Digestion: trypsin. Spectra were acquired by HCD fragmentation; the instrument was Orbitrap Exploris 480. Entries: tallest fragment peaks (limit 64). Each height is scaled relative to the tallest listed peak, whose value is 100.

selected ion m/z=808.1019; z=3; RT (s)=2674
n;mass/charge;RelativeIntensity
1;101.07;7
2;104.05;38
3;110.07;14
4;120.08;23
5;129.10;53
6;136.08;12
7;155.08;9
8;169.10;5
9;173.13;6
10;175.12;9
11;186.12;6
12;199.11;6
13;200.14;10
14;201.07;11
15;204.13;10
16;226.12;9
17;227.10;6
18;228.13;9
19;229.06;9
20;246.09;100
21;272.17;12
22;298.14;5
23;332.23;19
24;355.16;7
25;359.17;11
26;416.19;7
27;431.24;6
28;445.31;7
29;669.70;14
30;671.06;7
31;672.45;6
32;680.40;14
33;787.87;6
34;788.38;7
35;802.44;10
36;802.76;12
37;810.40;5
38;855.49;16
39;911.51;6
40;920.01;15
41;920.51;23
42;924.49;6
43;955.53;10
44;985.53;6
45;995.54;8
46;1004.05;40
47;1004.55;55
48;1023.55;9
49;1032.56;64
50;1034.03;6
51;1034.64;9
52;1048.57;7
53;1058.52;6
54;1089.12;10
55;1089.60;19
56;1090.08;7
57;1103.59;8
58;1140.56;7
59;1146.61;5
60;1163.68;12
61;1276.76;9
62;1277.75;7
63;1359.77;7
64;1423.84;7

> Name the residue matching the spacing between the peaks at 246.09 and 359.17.
The match is leucine or isoleucine (L/I): gap 113.08, residue mass 113.08.

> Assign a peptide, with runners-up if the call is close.
  MNIGPAEGTQFIESFKNLIKGK (prob. 0.99)

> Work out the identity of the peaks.
101.07 = imm. Q, 104.05 = imm. M, 120.08 = imm. F, 129.10 = y1-18, 155.08 = int GP, 169.10 = int PA, 186.12 = y2-18, 200.14 = int NI-28, 204.13 = y2, 226.12 = int GPA, 228.13 = int NI, 229.06 = b2-17, 246.09 = b2, 298.14 = int PAE, 332.23 = y3, 355.16 = int GPAE, 359.17 = b3, 416.19 = b4, 445.31 = y4, 672.45 = y6, 855.49 = y15^2+, 920.01 = y16^2+, 920.51 = y16^2+ M+1, 955.53 = y17^2+, 995.54 = y18-17^2+, 1004.05 = y18^2+, 1004.55 = y18^2+ M+1, 1023.55 = y19-18^2+, 1032.56 = y19^2+, 1034.64 = y9, 1089.12 = y20^2+, 1163.68 = y10, 1276.76 = y11, 1423.84 = y12

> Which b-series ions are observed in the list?
b2, b3 and b4.

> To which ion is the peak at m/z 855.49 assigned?
That's y15^2+ at m/z 855.49, in other words the last 15 residues (GTQFIESFKNLIKGK), charge 2+.

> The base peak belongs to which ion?
The ion at m/z 246.09 is b2, corresponding to the first 2 residues (MN), charge 1+.

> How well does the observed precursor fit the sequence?
Using the theoretical m/z of 808.0981, one obtains an error of +4.6 ppm.